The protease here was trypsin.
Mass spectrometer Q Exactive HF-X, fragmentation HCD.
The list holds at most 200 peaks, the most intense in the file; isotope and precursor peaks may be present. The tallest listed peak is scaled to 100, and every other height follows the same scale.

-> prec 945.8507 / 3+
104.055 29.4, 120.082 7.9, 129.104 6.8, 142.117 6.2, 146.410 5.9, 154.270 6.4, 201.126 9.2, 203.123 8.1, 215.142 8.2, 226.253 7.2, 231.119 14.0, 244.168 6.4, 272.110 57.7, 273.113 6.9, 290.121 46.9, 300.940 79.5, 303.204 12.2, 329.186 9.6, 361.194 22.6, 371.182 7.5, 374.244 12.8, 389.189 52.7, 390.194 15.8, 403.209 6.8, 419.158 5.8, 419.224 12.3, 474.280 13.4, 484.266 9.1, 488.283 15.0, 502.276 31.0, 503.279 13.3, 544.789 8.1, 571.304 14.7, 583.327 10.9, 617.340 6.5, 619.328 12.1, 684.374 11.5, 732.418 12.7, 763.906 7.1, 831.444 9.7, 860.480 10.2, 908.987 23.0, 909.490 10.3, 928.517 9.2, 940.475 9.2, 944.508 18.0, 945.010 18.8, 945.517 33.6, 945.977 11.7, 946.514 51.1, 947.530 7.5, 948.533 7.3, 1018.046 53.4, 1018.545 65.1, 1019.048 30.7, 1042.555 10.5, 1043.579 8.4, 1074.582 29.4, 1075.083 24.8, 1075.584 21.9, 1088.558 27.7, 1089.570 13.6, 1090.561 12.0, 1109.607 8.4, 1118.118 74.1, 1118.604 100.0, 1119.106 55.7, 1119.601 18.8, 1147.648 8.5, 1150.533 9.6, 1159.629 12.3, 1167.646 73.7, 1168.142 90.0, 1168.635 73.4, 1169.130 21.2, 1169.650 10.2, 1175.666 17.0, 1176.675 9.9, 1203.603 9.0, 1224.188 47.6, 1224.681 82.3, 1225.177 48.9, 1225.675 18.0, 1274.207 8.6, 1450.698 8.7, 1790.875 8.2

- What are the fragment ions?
  104.055 → immonium M
120.082 → immonium F
129.104 → y1-H2O
201.126 → int(SI)
203.123 → int(MV-CO)
215.142 → int(IT)
231.119 → int(MV)
272.110 → b3-H2O
273.113 → b3-H2O isotope
290.121 → b3
303.204 → y3
361.194 → a4
371.182 → b4-H2O
374.244 → y4
389.189 → b4
390.194 → b4 isotope
474.280 → a5
484.266 → b5-H2O
488.283 → y5
502.276 → b5
503.279 → b5 isotope
544.789 → y10++
583.327 → b6-H2O
619.328 → y6
732.418 → y7
860.480 → y8
908.987 → y16++
909.490 → y16++ isotope
1018.046 → y18++
1018.545 → y18++ isotope
1019.048 → y18++ 2nd isotope
1043.579 → b19-H2O++
1074.582 → y19++
1075.083 → y19++ isotope
1075.584 → y19++ 2nd isotope
1088.558 → y10
1089.570 → y10 isotope
1109.607 → y20-NH3++
1118.118 → y20++
1167.646 → y21++
1168.142 → y21++ isotope
1168.635 → y21++ 2nd isotope
1169.130 → y21++ 3rd isotope
1175.666 → b11
1176.675 → b11 isotope
1224.188 → y22++
1224.681 → y22++ isotope
1225.177 → y22++ 2nd isotope
1225.675 → y22++ 3rd isotope
1450.698 → y13

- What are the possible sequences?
  GTMVIVSIFARPITFNPMQLMNAGVK (confidence 99%)

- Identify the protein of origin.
  2,3-butanediol dehydrogenase (KII88_05910, A0AB35G017, Leuconostoc gelidum), residues 261 to 286; it is shared, with other genes numbering 1.

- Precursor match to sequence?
  Calculated m/z 945.8409 implies an error of +10.3 ppm.

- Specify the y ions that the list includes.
  y3, y4, y5, y6, y7, y8, y10, y13, y16, y18, y19, y20, y21 and y22.